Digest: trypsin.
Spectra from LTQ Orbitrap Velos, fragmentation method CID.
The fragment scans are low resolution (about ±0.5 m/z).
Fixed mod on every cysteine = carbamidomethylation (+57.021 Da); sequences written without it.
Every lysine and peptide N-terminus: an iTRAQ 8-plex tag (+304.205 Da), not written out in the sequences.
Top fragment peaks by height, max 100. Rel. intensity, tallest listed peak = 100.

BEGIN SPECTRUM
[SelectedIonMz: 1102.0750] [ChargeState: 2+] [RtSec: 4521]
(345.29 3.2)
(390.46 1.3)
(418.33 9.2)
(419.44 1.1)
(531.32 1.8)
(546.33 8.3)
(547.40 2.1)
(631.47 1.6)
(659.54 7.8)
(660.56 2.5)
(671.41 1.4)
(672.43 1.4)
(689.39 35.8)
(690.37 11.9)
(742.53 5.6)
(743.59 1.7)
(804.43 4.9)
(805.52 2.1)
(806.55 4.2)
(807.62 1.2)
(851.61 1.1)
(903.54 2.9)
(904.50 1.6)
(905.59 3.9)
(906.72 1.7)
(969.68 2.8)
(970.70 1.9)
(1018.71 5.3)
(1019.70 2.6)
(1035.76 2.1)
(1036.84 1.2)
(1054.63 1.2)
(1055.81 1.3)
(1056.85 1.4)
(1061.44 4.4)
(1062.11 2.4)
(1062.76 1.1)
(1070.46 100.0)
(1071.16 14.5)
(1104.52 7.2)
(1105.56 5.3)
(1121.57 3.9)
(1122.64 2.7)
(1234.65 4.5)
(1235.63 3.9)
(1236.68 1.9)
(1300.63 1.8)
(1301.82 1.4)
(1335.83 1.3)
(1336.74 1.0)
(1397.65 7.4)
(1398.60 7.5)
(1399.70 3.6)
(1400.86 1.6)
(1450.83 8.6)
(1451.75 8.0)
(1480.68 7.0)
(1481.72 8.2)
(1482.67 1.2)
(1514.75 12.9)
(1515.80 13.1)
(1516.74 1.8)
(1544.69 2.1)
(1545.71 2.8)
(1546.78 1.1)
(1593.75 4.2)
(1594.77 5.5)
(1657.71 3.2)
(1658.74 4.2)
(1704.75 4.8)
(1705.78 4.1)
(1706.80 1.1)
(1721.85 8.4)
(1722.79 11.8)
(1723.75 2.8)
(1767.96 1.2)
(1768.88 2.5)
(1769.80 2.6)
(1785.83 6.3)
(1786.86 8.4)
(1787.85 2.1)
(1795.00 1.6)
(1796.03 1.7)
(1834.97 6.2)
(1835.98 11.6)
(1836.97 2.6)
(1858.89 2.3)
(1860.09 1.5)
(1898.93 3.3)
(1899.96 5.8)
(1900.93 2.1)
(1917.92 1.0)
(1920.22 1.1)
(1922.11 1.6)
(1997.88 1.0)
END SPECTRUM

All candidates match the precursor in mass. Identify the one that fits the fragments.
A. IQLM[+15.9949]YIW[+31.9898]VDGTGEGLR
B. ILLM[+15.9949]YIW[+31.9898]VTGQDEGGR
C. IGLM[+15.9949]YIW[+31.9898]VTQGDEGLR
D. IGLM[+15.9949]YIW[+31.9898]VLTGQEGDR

A (IQLM[+15.9949]YIW[+31.9898]VDGTGEGLR). Number of matched b and y ions: 20 for A, 3 for B, 4 for C and 2 for D.

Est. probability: 0.90
Fragment annotation:
  345.29 y3
  418.33 b1
  419.44 b1+i
  546.33 b2
  547.40 b2+i
  631.47 a3
  659.54 b3
  660.56 b3+i
  689.39 y7
  690.37 y7+i
  804.43 y8
  805.52 y8+i
  806.55 b4
  807.62 b4+i
  903.54 y9
  904.50 y9+i
  1104.52 y10-17
  1105.56 y10-17+i
  1121.57 y10
  1122.64 y10+i
  1234.65 y11
  1235.63 y11+i
  1397.65 y12
  1398.60 y12+i
  1399.70 b8
  1400.86 b8+i
  1514.75 b9
  1515.80 b9+i
  1544.69 y13
  1657.71 y14
  1768.88 y15-17
  1769.80 y15-17+i
  1785.83 y15
  1786.86 y15+i
  1858.89 b13
  1860.09 b13+i
  1898.93 b14-17